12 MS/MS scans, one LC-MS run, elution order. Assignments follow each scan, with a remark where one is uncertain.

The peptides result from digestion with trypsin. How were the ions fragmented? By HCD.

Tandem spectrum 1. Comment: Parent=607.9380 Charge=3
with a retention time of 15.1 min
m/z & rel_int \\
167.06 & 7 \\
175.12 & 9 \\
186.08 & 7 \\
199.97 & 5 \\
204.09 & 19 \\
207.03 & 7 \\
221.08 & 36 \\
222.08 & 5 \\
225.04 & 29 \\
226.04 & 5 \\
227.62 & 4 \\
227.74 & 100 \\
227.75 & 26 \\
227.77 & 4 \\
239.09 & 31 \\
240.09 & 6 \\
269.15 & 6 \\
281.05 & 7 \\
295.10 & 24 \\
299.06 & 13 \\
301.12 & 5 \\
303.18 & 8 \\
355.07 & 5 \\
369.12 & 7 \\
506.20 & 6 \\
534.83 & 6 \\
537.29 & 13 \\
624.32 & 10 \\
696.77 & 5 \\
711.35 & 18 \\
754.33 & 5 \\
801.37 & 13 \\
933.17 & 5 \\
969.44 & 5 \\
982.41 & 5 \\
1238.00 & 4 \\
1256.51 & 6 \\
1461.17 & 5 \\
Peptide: VSEHSSPEEESSPHQR 90%
Explained intensity: 15%; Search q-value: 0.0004; Observed mass: 1820.792 Da; Residues whose order the peaks leave open: V1-E8, P13-H14
Marked peaks: 711.35 = y6, 537.29 = y4, 624.32 = y5, 175.12 = y1, 303.18 = y2, 269.15 = y4++, 969.44 = y8, 982.41 = b9

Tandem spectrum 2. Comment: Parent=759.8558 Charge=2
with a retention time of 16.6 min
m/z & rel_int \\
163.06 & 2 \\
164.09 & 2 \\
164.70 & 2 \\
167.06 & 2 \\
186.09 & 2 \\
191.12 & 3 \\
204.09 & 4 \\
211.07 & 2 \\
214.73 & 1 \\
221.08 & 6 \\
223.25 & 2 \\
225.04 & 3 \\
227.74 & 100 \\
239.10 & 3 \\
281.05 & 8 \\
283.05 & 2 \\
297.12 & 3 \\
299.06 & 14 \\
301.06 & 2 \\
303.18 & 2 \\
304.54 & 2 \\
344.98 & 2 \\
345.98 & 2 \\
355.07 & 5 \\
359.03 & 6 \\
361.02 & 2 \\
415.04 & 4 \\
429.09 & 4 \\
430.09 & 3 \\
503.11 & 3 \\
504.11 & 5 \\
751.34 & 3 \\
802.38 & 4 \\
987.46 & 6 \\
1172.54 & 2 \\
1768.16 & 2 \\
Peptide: AFQGQGQGQGQEQR 90%
Explained intensity: 9%; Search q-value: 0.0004; Observed mass: 1517.697 Da; Residues whose order the peaks leave open: A1-Q3, G4-Q5, G6-Q7, G8-E12, Q13-R14
Marked peaks: 987.46 = y9, 802.38 = y7, 191.12 = a2, 751.34 = precursor-NH3++, 1172.54 = y11, 303.18 = y2

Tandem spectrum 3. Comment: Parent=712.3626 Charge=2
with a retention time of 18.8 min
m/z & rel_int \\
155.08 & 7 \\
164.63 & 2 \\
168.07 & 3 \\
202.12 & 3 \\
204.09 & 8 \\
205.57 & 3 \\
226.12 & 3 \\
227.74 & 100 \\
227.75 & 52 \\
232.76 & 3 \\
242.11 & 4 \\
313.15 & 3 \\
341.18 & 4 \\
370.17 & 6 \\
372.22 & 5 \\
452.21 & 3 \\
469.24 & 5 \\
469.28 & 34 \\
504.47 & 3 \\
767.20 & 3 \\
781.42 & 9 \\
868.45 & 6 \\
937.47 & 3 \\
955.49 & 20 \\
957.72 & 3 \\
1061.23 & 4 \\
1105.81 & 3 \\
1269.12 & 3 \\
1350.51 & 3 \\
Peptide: GPSQVSSPSQPPQK 99%
Explained intensity: 34%; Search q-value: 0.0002; Observed mass: 1422.711 Da; Residues whose order the peaks leave open: G1-P2, P8-Q10, P12-K14
Marked peaks: 469.28 = y4, 955.49 = y9, 781.42 = y7, 155.08 = b2, 868.45 = y8, 370.17 = b4, 372.22 = y3, 469.24 = b5, 242.11 = b3, 937.47 = y9-H2O, 313.15 = int. PSQ, 452.21 = b5-NH3

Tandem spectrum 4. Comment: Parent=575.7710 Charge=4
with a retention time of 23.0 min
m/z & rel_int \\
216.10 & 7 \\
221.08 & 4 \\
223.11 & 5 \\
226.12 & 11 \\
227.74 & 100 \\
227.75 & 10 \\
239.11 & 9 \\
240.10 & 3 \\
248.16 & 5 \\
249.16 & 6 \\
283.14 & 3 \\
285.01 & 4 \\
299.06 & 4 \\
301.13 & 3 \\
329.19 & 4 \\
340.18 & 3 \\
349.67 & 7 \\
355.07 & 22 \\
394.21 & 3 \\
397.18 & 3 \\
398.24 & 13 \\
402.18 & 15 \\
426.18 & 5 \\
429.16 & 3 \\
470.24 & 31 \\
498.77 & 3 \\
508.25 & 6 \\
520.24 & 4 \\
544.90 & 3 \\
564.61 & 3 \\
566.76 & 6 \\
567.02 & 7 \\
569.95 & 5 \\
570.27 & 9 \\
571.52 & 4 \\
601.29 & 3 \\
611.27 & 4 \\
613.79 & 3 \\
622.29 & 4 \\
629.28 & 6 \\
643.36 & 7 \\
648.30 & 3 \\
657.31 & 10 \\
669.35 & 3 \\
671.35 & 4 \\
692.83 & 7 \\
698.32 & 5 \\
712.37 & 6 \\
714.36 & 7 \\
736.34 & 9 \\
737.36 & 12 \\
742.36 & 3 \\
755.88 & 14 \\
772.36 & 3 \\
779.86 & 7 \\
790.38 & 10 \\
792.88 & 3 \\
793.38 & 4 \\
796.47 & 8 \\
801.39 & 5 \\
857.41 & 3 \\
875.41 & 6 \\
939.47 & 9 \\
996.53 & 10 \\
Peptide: LPSEDSLSSASTSHSENSVHTK 90%
Explained intensity: 15%; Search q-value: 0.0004; Observed mass: 2299.055 Da; Residues whose order the peaks leave open: L1-S6, T12-H20, T21-K22
Marked peaks: 657.31 = y12++, 736.34 = y14++, 779.86 = y15++, 714.36 = a7, 692.83 = y13++, 629.28 = b6, 248.16 = y2, 611.27 = b6-H2O, 571.52 = precursor-NH3++++, 520.24 = y15+++, 613.79 = y11++, 601.29 = a6, 648.30 = y12-H2O++, 742.36 = b7

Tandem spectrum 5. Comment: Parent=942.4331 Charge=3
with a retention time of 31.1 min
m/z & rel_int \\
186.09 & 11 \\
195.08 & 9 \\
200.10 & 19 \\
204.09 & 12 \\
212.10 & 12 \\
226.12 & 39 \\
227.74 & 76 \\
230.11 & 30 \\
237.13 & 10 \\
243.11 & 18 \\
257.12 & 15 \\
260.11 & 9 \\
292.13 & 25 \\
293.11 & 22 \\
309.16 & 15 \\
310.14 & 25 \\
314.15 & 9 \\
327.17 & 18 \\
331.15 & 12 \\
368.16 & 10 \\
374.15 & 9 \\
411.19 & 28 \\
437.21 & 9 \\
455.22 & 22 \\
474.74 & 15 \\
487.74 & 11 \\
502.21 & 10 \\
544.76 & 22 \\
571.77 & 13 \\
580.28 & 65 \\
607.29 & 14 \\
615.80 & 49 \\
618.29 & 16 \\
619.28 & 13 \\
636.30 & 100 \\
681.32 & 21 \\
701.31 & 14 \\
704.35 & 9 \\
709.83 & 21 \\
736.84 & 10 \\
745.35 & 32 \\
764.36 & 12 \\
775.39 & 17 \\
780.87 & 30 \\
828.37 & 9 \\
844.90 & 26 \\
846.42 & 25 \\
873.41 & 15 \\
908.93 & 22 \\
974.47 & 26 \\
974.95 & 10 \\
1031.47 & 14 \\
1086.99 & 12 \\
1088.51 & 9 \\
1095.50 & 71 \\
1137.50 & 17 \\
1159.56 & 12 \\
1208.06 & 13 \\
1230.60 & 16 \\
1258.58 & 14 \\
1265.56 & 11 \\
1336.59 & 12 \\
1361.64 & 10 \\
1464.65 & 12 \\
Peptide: ARC(cam)VAESTAVC(cam)RAQGDPHYTTFDGR 60%
Observed mass: 2824.277 Da
Marked peaks: 780.87 = b14++, 681.32 = b12++, 1464.65 = y13, 1265.56 = y11, 1361.64 = b12, 974.95 = b18-H2O++

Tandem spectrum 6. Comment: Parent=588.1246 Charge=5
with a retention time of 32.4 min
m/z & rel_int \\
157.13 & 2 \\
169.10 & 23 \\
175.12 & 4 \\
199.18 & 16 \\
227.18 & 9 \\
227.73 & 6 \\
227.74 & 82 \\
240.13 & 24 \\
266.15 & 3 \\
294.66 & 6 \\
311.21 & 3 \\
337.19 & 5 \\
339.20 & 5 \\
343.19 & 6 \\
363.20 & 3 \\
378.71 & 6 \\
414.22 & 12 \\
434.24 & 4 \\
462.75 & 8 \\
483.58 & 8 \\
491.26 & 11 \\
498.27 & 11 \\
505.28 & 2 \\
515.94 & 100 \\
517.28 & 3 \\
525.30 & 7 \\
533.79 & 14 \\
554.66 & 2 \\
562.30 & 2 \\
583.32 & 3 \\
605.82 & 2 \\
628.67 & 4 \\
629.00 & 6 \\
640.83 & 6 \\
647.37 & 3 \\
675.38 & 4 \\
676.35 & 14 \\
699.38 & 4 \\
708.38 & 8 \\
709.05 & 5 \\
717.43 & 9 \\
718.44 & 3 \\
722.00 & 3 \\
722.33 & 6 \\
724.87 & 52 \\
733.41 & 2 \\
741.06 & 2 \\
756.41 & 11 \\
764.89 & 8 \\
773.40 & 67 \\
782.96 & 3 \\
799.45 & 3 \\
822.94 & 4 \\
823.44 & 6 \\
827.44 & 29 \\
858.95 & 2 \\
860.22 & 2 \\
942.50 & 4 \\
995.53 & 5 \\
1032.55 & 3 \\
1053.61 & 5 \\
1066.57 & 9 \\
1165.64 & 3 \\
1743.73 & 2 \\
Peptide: LLPPPAAGPPAAPAAVPPAAC(cam)PPRPTAPASR 90%
Explained intensity: 61%; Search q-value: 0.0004; Observed mass: 2935.587 Da; Residues whose order the peaks leave open: P3-G8, P10-A12, P13-A15, A20-C21, P22-R24, P25-S30
Marked peaks: 515.94 = y15+++, 773.40 = y15++, 724.87 = y14++, 240.13 = int. PAA, 169.10 = int. PA, 199.18 = a2, 676.35 = y13++, 491.26 = int. PPPAAG, 227.18 = b2, 717.43 = b8, 708.38 = y22+++, 483.58 = y14+++, 764.89 = y15-NH3++, 525.30 = y10++, 629.00 = y19+++ iso1, 640.83 = y12++, 823.44 = y16++ iso1, 339.20 = int. PAAV, 337.19 = int. PPAA, 1053.61 = b12, 175.12 = y1, 434.24 = int. PPPAA, 699.38 = y7, 822.94 = y16++, 628.67 = y19+++, 942.50 = y19++, 1032.55 = y10-NH3, 266.15 = int. PPA, 363.20 = int. PPPA, 505.28 = int. PPAAPA

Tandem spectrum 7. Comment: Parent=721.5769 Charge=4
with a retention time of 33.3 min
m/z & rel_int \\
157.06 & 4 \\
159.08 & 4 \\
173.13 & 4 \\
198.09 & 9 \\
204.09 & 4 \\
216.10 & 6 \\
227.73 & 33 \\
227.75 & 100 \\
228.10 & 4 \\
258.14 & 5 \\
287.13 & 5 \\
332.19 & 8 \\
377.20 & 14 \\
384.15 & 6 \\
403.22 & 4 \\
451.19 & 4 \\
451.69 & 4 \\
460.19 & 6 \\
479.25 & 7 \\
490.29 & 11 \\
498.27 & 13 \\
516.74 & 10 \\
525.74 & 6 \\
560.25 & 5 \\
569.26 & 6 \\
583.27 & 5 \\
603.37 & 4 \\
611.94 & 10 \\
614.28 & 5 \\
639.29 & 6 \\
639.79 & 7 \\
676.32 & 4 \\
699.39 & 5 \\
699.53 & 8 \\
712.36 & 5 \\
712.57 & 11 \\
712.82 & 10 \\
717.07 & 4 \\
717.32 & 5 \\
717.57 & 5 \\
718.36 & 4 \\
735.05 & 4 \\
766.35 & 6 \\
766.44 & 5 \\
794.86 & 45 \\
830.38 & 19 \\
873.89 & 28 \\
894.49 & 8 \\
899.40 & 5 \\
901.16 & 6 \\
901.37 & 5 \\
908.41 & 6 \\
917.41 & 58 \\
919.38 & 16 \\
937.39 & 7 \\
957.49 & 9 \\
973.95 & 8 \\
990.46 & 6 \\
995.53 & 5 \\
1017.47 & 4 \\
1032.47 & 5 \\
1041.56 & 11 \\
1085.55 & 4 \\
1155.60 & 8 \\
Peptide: LGSETGSMSSISSAGEQFHWQTQDGQK 90%
Explained intensity: 41%; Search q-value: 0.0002; Observed mass: 2882.278 Da; Residues whose order the peaks leave open: L1-S3, E4-S9, E16-H19, W20-Q21, T22-D24, G25-K27
Marked peaks: 917.41 = y16++, 794.86 = y13++, 873.89 = y15++, 830.38 = y14++, 919.38 = b10-H2O, 611.94 = y16+++, 198.09 = int. SAG-H2O, 332.19 = y3, 973.95 = y17++, 937.39 = b10, 990.46 = y8, 216.10 = int. SAG, 908.41 = y16-H2O++, 766.35 = y12++, 1032.47 = b11-H2O, 717.32 = precursor-NH3++++, 258.14 = b3, 717.57 = precursor-NH3++++ iso1, 614.28 = b7-H2O, 717.07 = precursor-H2O++++, 1017.47 = y18++, 676.32 = y6

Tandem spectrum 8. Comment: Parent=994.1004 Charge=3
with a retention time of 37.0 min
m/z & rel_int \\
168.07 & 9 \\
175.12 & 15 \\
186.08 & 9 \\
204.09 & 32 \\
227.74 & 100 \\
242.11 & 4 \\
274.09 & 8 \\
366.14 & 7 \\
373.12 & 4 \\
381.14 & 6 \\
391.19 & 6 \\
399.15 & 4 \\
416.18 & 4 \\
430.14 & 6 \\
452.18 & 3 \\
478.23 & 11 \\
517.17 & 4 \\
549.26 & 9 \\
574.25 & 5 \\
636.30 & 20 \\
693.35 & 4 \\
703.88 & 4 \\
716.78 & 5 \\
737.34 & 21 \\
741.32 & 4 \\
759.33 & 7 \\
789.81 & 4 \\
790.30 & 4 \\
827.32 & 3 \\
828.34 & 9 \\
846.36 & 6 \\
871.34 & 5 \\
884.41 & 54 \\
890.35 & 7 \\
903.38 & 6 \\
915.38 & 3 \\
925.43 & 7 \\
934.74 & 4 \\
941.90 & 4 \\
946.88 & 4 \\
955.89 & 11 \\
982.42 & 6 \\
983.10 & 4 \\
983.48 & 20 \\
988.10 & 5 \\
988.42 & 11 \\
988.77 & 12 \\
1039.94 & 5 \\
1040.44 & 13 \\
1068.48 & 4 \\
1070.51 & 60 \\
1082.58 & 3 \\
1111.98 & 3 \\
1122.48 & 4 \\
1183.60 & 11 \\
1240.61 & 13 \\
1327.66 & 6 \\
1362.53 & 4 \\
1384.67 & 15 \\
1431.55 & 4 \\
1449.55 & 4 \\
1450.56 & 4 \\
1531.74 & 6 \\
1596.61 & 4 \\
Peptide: QEGTASGGASGPC(cam)DSSFGSGISVFTSASTDR 99%
Explained intensity: 54%; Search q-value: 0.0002; Observed mass: 2979.279 Da; Residues whose order the peaks leave open: Q1-T4, A5-S6, G7-A9, P12-S15, T29-D30
Marked peaks: 1070.51 = y10, 884.41 = y8, 737.34 = y7, 983.48 = y9, 636.30 = y6, 1384.67 = y14, 175.12 = y1, 1240.61 = y12, 988.42 = precursor-NH3+++, 478.23 = y4, 1183.60 = y11, 549.26 = y5, 759.33 = b9, 846.36 = b10, 391.19 = y3, 430.14 = int. GPC(cam)D, 903.38 = b11, 1327.66 = y13, 1531.74 = y15, 982.42 = b12-H2O, 988.10 = precursor-H2O+++, 574.25 = b6, 1362.53 = b15, 373.12 = int. PC(cam)D, 741.32 = b9-H2O, 416.18 = b4, 1450.56 = b16 iso1, 399.15 = b4-NH3, 242.11 = int. SGP, 1431.55 = b16-H2O, 1449.55 = b16, 1596.61 = b17

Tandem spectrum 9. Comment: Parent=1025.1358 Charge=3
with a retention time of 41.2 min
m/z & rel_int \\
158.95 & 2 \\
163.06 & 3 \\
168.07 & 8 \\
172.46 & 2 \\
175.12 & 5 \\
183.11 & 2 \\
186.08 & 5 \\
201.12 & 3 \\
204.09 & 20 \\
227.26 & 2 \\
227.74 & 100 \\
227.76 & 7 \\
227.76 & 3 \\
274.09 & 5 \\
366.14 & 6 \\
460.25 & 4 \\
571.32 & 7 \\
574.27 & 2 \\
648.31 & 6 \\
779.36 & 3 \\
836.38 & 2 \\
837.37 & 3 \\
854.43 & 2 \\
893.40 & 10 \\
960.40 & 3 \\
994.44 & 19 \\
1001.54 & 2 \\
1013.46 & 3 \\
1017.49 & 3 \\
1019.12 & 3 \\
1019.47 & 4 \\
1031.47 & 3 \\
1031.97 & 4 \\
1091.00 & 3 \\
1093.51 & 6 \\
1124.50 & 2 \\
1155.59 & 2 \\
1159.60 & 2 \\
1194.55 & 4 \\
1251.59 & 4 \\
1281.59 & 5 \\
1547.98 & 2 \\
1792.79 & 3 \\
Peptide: IGASNMGPVGTGISGSMSGMSTVTGGMGMGLDR 90%
Explained intensity: 27%; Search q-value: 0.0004; Observed mass: 3072.386 Da; Residues whose order the peaks leave open: I1-M6, G7-I13, S14-M20, G28-M29, G30-D32
Marked peaks: 994.44 = y10, 893.40 = y9, 1093.51 = y11, 648.31 = y6, 1281.59 = y13, 175.12 = y1, 460.25 = y4, 1194.55 = y12, 1019.47 = precursor-NH3+++, 1792.79 = b20, 779.36 = y7, 1019.12 = precursor-H2O+++, 836.38 = y8, 1155.59 = b13, 574.27 = b6

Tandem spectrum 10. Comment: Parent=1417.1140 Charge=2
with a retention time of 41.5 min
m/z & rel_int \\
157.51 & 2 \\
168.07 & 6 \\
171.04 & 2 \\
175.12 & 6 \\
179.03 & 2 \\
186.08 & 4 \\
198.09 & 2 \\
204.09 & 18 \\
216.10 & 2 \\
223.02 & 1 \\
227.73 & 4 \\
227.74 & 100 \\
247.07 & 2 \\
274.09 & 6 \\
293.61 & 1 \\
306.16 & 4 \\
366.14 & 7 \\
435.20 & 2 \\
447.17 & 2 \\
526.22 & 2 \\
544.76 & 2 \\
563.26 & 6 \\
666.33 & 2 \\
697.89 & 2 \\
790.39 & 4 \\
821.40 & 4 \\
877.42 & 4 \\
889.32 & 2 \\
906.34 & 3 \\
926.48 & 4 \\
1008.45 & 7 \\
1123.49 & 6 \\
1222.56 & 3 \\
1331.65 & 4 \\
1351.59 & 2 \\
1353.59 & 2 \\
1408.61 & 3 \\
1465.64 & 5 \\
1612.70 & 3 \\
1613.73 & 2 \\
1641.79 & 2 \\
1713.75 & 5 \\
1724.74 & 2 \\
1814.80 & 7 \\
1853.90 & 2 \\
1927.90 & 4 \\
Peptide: EAQNTC(cam)AMLTTFNEVDMSNIQEMR 99%
Explained intensity: 30%; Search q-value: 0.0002; Observed mass: 2832.213 Da; Residues whose order the peaks leave open: E1-M8, N19-I20
Marked peaks: 1008.45 = y8, 1814.80 = y15, 1123.49 = y9, 563.26 = y4, 175.12 = y1, 1713.75 = y14, 1465.64 = y12, 306.16 = y2, 877.42 = y7, 1927.90 = y16, 790.39 = y6, 1612.70 = y13, 1408.61 = precursor-NH3++, 1222.56 = y10, 906.34 = b8, 526.22 = b5-H2O, 435.20 = y3, 1351.59 = y11, 447.17 = int. NTC(cam)A, 889.32 = b8-NH3

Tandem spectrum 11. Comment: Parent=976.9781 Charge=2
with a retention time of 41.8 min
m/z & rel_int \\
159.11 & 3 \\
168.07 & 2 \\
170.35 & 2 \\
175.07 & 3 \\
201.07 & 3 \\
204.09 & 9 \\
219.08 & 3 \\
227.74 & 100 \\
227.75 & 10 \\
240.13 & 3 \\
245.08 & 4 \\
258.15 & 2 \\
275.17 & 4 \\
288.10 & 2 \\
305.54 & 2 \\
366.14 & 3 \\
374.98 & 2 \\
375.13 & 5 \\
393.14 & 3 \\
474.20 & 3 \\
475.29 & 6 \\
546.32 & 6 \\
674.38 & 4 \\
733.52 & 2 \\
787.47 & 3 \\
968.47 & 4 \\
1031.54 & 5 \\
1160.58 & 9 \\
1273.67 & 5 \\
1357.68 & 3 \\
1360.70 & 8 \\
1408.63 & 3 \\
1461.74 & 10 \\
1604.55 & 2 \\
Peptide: SSMSVTSLEDELQASIQK 99%
Explained intensity: 35%; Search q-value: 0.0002; Observed mass: 1951.942 Da; Residues whose order the peaks leave open: M3-S4, D10-E11, S15-I16, Q17-K18
Marked peaks: 1461.74 = y13, 1160.58 = y10, 1360.70 = y12, 546.32 = y5, 475.29 = y4, 1031.54 = y9, 375.13 = b4-H2O, 1273.67 = y11, 968.47 = precursor-NH3++, 275.17 = y2, 674.38 = y6, 393.14 = b4, 787.47 = y7, 474.20 = b5-H2O, 175.07 = b2, 288.10 = b3-H2O, 258.15 = y2-NH3

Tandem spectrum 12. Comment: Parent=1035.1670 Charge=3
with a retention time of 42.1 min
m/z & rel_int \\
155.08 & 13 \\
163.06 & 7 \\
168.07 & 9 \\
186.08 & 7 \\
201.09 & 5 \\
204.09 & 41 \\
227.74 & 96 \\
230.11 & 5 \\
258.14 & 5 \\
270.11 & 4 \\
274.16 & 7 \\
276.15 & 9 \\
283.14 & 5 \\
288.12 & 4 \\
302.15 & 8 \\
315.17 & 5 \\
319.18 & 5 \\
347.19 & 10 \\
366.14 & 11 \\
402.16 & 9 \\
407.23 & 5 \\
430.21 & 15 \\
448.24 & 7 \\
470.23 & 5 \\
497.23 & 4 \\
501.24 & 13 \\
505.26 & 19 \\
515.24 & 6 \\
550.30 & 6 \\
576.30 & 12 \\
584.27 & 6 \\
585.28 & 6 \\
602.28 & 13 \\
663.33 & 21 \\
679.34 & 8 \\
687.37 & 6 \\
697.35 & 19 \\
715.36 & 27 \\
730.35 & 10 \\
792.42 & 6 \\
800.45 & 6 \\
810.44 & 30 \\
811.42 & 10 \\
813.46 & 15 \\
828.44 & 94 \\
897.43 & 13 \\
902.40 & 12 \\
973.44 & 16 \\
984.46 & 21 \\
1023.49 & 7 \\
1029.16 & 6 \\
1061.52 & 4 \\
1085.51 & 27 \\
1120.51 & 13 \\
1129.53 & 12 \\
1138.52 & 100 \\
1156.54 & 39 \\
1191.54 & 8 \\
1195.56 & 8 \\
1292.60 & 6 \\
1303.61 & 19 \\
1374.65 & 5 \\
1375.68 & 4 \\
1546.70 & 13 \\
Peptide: LGGSAESLIPGFQATQGDAFATSSFSAGTAEK 99%
Explained intensity: 64%; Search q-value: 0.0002; Observed mass: 3102.479 Da; Residues whose order the peaks leave open: L1-S4, A5-E6, S7-L8, P10-Q16, G17-D18, S24-F25, E31-K32
Marked peaks: 1138.52 = y23++, 828.44 = b9, 1156.54 = y12, 810.44 = b9-H2O, 715.36 = b8, 1085.51 = y11, 984.46 = y10, 663.33 = y7, 697.35 = b8-H2O, 505.26 = y5, 1303.61 = y13, 430.21 = int. PGFQ, 501.24 = int. PGFQA, 897.43 = y9, 1546.70 = y16, 155.08 = int. PG, 576.30 = y6, 1129.53 = y23-H2O++, 347.19 = y3, 276.15 = y2, 402.16 = int. TQGD, 302.15 = int. PGF, 448.24 = y4, 687.37 = a8, 515.24 = b6, 584.27 = b7-H2O, 800.45 = a9, 1029.16 = precursor-H2O+++, 315.17 = b4, 258.14 = y2-H2O, 1374.65 = y14, 230.11 = int. TQ, 201.09 = int. AE, 497.23 = b6-H2O, 270.11 = int. SAE-H2O, 288.12 = int. SAE